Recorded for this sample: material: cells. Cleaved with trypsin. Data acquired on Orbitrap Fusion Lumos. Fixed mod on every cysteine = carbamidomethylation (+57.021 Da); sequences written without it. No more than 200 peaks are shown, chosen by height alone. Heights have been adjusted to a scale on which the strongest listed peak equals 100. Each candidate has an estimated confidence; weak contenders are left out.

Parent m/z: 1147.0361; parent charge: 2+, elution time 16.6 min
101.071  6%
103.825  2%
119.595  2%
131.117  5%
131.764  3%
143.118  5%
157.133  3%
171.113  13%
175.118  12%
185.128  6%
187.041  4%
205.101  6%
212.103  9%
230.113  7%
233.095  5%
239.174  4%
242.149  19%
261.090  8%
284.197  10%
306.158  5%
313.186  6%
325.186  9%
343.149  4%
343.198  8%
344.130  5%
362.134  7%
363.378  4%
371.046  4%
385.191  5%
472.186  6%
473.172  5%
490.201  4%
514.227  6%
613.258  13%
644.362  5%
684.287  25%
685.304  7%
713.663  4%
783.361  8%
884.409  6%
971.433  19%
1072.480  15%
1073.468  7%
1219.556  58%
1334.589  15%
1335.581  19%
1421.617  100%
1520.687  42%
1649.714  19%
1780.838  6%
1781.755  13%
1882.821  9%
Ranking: {"VAIQTMEVSDFTSTVACFMR": "99%"}
PTMs: only the fixed ones; Explained intensity: 81%; Order not fixed by the main ion series: V1-A2, Q4-M6, C17-F18
Peaks accounted for: {"101.071": "Q immonium", "143.118": "a2", "157.133": "int. AI-CO", "171.113": "b2", "175.118": "y1", "185.128": "int. AI", "205.101": "int. TM-CO", "212.103": "int. QT-H2O", "230.113": "int. QT", "233.095": "int. TM", "242.149": "int. IQ", "261.090": "int. ME", "284.197": "b3", "306.158": "y2", "313.186": "int. AIQ", "325.186": "int. IQT-H2O", "343.198": "int. IQT", "362.134": "int. TME", "613.258": "y4", "684.287": "y5", "783.361": "y6", "884.409": "y7", "971.433": "y8", "1072.480": "y9", "1219.556": "y10", "1334.589": "y11", "1335.581": "y11 13C", "1421.617": "y12", "1520.687": "y13", "1649.714": "y14"}